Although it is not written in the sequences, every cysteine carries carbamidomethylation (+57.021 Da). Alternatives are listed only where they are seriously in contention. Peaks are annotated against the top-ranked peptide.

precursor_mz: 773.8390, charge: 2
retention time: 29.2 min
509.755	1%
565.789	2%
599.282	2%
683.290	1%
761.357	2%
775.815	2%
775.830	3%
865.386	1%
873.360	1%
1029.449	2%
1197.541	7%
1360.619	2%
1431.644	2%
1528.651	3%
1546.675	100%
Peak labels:
761.357	y7
1029.449	y9 +HM
1197.541	y11 +PA
599.282	y11^2
1360.619	y12 +Y
1431.644	y13 +A
873.360	b8
1546.675	prec
Ranked matches:
1) DAYPAHMSGGEQQR (fairly confident, 90%)
Chemical formula: C63H95N21O23S | Share of listed intensity explained: 90% | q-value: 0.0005 | Measured neutral mass: 1545.663 Da

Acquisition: Digest: trypsin. Tandem mass spectra were obtained on timsTOF HT.